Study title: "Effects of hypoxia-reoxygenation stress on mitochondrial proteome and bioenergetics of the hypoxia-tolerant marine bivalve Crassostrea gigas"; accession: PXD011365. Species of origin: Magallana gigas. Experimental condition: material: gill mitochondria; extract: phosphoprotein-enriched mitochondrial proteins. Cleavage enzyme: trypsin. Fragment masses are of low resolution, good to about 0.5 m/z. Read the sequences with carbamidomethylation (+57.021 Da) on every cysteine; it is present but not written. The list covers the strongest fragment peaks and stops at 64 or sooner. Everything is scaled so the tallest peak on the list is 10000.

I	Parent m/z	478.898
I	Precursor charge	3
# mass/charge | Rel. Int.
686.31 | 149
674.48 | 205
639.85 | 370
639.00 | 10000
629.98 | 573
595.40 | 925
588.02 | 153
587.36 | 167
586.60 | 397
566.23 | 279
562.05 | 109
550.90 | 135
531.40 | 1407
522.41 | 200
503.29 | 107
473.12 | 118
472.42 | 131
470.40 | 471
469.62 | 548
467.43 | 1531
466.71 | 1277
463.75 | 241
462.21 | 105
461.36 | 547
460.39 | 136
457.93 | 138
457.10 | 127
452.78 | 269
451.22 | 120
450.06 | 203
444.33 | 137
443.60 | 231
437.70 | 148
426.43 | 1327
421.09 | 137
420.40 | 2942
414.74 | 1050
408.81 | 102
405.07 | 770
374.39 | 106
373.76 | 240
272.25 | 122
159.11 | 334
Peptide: SASQEGELQDSKR (prob. 99%)
Modified residues: none
Calculated mass: 1433.6746 Da
Explained intensity: 68%
Observed mass: 1433.672 Da
Order not fixed by the main ion series: G6-E7, L8-R13
Peaks accounted for: [(639.00, "y11^2"), (420.40, "y11-H2O^3"), (531.40, "y9^2"), (426.43, "y11^3"), (466.71, "y8^2"), (595.40, "y10^2"), (629.98, "y11-H2O^2"), (159.11, "b2"), (373.76, "y6^2"), (674.48, "y12^2"), (450.06, "y12^3")]